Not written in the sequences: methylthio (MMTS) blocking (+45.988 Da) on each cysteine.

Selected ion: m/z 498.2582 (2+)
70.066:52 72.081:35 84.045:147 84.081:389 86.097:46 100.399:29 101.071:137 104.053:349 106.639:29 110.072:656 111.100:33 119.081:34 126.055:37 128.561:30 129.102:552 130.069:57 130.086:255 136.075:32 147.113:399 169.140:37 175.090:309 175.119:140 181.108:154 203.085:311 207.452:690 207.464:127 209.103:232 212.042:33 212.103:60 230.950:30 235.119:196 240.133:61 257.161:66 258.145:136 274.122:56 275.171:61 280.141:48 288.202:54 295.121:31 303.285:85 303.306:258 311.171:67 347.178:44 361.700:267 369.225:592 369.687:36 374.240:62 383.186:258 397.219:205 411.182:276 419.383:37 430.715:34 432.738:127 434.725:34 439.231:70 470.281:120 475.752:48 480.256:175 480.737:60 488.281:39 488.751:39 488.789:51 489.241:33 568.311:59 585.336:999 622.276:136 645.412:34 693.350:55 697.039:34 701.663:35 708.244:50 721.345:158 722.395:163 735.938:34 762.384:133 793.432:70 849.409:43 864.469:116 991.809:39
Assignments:
m/z 147.11: y1
m/z 275.17: y2
m/z 374.24: y3
m/z 488.28: y4
m/z 585.34: y5
m/z 722.40: y6
m/z 361.70: y6(2+)
m/z 793.43: y7
m/z 397.22: y7(2+)
m/z 864.47: y8
m/z 432.74: y8(2+)
m/z 203.09: b2
m/z 274.12: b3
m/z 411.18: b4
m/z 622.28: b6
m/z 721.35: b7
m/z 849.41: b8
m/z 129.10: y1-H2O
m/z 130.09: y1-NH3
m/z 257.16: y2-H2O
m/z 258.15: y2-NH3
m/z 568.31: y5-NH3
m/z 175.09: a2
m/z 383.19: a4
m/z 693.35: a7
m/z 181.11: AH-CO internal
m/z 209.10: AH internal
m/z 212.10: PN internal
m/z 235.12: HP internal
m/z 280.14: AAH internal
m/z 311.17: PNV internal
m/z 439.23: PNVQ internal
m/z 70.07: imm. P
m/z 72.08: imm. V
m/z 84.05: imm. Q-NH3
m/z 84.08: imm. K-NH3
m/z 101.07: imm. Q
m/z 104.05: imm. M
m/z 110.07: imm. H
Putative IDs: {"MAAHPNVQK": "99%"}
Molecular formula: C42H70N14O12S | Monoisotopic mass: 994.5018 Da | Error: +0.0 ppm | Explained intensity: 69% | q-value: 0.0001

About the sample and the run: The sample derives from Mus musculus. Recorded for this sample: strain: TSGFP trophoblast stem cell line; material: trophoblast stem cells; genotype: Tbl1x-3xFlag overexpression; treatment: PD0325901; dose: 3 µM; extract: anti-FLAG co-immunoprecipitation of nuclear extract, on-bead digest; method: Q Exactive HF. Proteolysis: trypsin. Fragmentation by HCD.